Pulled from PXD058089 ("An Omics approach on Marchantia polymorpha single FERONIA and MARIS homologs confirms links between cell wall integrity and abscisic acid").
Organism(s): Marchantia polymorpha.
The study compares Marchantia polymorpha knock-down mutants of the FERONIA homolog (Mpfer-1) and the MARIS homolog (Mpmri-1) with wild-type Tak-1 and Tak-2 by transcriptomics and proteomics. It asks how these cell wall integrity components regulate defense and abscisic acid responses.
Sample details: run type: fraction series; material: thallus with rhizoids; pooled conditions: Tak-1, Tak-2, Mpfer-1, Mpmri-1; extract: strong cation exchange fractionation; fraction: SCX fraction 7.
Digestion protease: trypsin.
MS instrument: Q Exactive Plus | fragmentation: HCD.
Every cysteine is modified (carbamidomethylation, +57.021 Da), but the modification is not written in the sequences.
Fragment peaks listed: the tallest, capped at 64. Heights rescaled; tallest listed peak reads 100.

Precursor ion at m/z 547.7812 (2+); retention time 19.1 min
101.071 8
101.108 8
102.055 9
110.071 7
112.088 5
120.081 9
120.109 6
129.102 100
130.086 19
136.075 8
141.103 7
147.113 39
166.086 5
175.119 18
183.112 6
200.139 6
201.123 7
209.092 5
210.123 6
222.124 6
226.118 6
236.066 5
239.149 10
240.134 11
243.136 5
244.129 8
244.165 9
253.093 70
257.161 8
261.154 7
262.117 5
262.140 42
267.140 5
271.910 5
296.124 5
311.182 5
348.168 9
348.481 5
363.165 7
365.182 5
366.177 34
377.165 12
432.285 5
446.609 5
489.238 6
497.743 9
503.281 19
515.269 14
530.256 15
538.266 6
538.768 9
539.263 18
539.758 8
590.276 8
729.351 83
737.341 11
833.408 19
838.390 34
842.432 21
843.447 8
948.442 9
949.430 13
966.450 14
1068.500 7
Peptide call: KQTFNVDDK - highly likely
Mods: none
Chemical formula: C47H75N13O17
Calculated mass: 1093.5404 Da
Precursor error: +6.8 ppm
Matched intensity: 46%
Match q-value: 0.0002
Neutral mass: 1093.548 Da
Fragment matches:
101.071 8 Imm-Q
101.108 8 a1
102.055 9 unknown
110.071 7 unknown
112.088 5 unknown
120.081 9 Imm-F
120.109 6 unknown
129.102 100 y1-H2O
130.086 19 y1-NH3
136.075 8 unknown
141.103 7 unknown
147.113 39 y1
166.086 5 unknown
175.119 18 unknown
183.112 6 unknown
200.139 6 unknown
201.123 7 unknown
209.092 5 unknown
210.123 6 unknown
222.124 6 unknown
226.118 6 unknown
236.066 5 unknown
239.149 10 b2-H2O
240.134 11 b2-NH3
243.136 5 unknown
244.129 8 y2-H2O
244.165 9 unknown
253.093 70 unknown
257.161 8 b2
261.154 7 unknown
262.117 5 unknown
262.140 42 y2
267.140 5 unknown
271.910 5 unknown
296.124 5 unknown
311.182 5 unknown
348.168 9 unknown
348.481 5 unknown
363.165 7 internal TFN
365.182 5 unknown
366.177 34 unknown
377.165 12 y3
432.285 5 unknown
446.609 5 unknown
489.238 6 unknown
497.743 9 unknown
503.281 19 unknown
515.269 14 unknown
530.256 15 unknown
538.266 6 unknown
538.768 9 precursor-H2O++
539.263 18 precursor-NH3++
539.758 8 unknown
590.276 8 y5
729.351 83 unknown
737.341 11 y6
833.408 19 b7
838.390 34 y7
842.432 21 unknown
843.447 8 unknown
948.442 9 b8
949.430 13 y8-NH3
966.450 14 y8
1068.500 7 unknown